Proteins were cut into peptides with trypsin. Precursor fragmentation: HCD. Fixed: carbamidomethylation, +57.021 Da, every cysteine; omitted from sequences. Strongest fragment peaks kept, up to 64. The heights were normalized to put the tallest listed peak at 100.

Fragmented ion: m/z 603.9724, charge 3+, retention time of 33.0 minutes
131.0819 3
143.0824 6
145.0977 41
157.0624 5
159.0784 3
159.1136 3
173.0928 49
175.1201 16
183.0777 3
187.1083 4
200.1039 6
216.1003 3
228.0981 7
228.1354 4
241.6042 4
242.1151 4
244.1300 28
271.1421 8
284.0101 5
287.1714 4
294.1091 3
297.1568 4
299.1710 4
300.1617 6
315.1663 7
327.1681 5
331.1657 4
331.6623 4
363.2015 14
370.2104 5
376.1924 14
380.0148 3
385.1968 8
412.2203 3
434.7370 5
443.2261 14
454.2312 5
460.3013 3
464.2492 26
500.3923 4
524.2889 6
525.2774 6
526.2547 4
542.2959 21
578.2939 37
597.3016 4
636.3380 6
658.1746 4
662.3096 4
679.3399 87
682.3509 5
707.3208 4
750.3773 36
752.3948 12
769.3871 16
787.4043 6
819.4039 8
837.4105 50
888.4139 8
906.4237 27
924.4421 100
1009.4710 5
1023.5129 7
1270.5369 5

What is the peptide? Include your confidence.
* TAAAQVGTSVSSATNTSTR | almost certain

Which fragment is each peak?
131.0819 is internal GT-CO, 143.0824 is internal AA, 145.0977 is a2, 159.0784 is internal GT, 159.1136 is internal SV-CO, 173.0928 is b2, 175.1201 is y1, 187.1083 is internal SV, 200.1039 is internal AQ, 216.1003 is internal TN, 228.1354 is internal QV, 244.1300 is b3, 271.1421 is internal AAQ, 287.1714 is a4, 297.1568 is b4-H2O, 299.1710 is internal AQV, 315.1663 is b4, 331.1657 is y6-H2O^2, 331.6623 is y6-NH3^2, 363.2015 is y3, 370.2104 is internal AAQV, 443.2261 is b5, 464.2492 is y4, 524.2889 is b6-H2O, 542.2959 is b6, 578.2939 is y5, 662.3096 is y6-NH3, 679.3399 is y6, 682.3509 is b8-H2O, 750.3773 is y7, 769.3871 is b9-H2O, 787.4043 is b9, 819.4039 is y17^2, 837.4105 is y8, 906.4237 is y9-H2O, 924.4421 is y9, 1023.5129 is y10

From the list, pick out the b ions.
b2, b3, b4, b5, b6 and b9.